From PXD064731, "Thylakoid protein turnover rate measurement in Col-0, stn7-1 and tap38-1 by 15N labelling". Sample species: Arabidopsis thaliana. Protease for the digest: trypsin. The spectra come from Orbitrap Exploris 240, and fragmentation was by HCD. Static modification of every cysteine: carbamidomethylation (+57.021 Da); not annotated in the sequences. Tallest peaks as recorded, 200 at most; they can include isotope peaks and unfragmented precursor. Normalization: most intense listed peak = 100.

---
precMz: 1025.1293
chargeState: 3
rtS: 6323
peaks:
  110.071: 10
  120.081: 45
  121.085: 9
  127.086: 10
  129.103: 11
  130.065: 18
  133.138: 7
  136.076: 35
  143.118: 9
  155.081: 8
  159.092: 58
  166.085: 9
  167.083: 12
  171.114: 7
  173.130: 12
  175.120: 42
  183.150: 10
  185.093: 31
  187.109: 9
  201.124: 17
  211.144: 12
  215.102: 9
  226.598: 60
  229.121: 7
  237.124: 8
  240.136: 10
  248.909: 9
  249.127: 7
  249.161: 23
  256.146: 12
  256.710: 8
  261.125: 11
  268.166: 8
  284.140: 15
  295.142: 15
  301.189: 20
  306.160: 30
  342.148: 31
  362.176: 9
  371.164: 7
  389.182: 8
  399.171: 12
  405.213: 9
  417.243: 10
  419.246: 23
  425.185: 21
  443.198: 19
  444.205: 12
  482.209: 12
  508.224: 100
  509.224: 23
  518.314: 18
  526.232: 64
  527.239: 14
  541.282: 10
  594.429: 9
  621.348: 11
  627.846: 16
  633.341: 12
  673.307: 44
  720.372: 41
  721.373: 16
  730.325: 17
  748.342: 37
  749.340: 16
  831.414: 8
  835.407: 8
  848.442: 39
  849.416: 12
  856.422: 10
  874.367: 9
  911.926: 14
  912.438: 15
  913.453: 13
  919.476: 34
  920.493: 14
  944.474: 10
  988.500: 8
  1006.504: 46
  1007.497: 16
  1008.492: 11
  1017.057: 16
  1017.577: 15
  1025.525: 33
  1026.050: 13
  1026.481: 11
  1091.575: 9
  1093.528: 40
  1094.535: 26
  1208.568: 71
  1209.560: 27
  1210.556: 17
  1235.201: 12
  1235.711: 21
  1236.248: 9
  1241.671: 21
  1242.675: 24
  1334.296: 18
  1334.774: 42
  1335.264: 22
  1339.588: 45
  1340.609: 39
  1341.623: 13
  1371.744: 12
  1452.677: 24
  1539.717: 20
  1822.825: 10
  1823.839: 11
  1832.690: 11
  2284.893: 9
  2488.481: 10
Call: (pyro)-QMVTTFGMSDIGPWSLMDSSAQSDVIMR, confident
Elemental formula: C131H205N33O44S4
Theoretical neutral mass: 3072.3701 Da
Precursor error: -1.3 ppm
Matched intensity: 50%
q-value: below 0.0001
Neutral mass: 3072.366 Da
Order not fixed by the main ion series: Q1-V3, T5-G7, M8-G12, P13-W14
Peak labels: 120.081 (immonium F), 121.085 (immonium F 13C), 127.086 (int GP-CO), 143.118 (int IG-CO), 155.081 (int GP), 159.092 (immonium W), 171.114 (int IG), 173.130 (int VT-CO), 175.120 (y1), 187.109 (int DV-CO), 201.124 (int VT), 215.102 (int DV), 229.121 (int DI), 249.127 (int TF), 256.146 (int PW-CO), 268.166 (int IGP), 284.140 (int PW), 306.160 (y2), 342.148 (b3), 419.246 (y3), 425.185 (b4-H2O), 443.198 (b4), 444.205 (b4 13C), 518.314 (y4), 526.232 (b5-H2O), 527.239 (b5-H2O 13C), 633.341 (y5), 673.307 (b6-H2O), 720.372 (y6), 721.373 (y6 13C), 730.325 (b7-H2O), 748.342 (b7), 749.340 (b7 13C), 831.414 (y7-NH3), 848.442 (y7), 911.926 (y16^2+), 919.476 (y8), 988.500 (y9-H2O), 1006.504 (y9), 1093.528 (y10), 1094.535 (y10 13C), 1208.568 (y11), 1339.588 (y12), 1452.677 (y13), 1539.717 (y14), 1822.825 (y16), 1823.839 (y16 13C)